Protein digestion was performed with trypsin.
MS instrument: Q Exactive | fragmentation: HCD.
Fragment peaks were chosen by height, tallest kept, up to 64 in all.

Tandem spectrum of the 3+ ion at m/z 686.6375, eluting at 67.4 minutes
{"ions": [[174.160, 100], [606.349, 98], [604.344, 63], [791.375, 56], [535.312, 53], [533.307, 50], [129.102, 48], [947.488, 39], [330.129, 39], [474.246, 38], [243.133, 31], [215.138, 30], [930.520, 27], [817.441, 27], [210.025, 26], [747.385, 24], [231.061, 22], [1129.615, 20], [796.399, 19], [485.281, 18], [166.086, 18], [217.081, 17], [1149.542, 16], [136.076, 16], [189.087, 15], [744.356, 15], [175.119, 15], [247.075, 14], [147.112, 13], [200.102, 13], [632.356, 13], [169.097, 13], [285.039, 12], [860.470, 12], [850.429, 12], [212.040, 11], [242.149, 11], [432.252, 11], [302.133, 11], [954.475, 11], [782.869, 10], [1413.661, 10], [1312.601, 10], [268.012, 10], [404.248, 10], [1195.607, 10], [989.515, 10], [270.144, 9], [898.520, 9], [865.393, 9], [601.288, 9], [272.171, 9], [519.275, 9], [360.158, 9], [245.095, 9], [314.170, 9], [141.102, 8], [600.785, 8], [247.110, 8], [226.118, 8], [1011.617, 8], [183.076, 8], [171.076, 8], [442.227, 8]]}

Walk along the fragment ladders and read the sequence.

Since the precursor at m/z 686.6375 has charge 3+, its neutral mass is 2056.891 Da.

Start at 19.018 (water plus a proton) and follow the y series from the C-terminus:
y1 147.112: +128.094 = K
y3 404.248: +257.136 = possibly A + W, or E + K, or R + T (order not shown)
y4 519.275: +115.027 = D
y5 632.356: +113.081 = L/I
y6 747.385: +115.029 = D
y7 860.470: +113.085 = L/I
y8 989.515: +129.045 = E
y9 1149.542: +160.027 = C(+57.02)
y10 1312.601: +163.059 = Y
y11 1413.661: +101.060 = T
Gap between the last y ion and the whole peptide (MH+): 644.24 = a stretch of undetermined residues

Take a proton (1.007) as the start and read the b series from the N-terminus:
b2 231.061: +230.054 = maybe D + D
b3 330.129: +99.068 = V

b 330.129 plus y 1413.661 differs from the neutral mass plus two protons by 315.12 = possibly E + W (order not shown)

Reading, N- to C-terminus: {230.054}V{315.12}TYC[Carbamidomethyl]ELDLD{257.136}K (unresolved stretches are given as masses). L stands for leucine or isoleucine, which have the same mass.

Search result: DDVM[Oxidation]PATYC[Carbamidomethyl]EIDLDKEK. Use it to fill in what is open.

230.054 Da is DD, whose residues add up to 230.054.
315.12 Da is M[Oxidation]PA, whose residues add up to 315.125.
257.136 Da is KE, whose residues add up to 257.138.
The whole peptide comes to 2056.897 Da, against 2056.891 measured.

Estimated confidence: 0.99
Ions assigned: 147.112: y1; 404.248: y3; 519.275: y4; 632.356: y5; 747.385: y6; 860.470: y7; 989.515: y8; 1149.542: y9; 1312.601: y10; 1413.661: y11; 791.375: y13^2; 231.061: b2; 330.129: b3; 129.102: y1-H2O; 782.869: y13-NH3^2; 302.133: a3; 270.144: PAT internal; 136.076: Imm-Y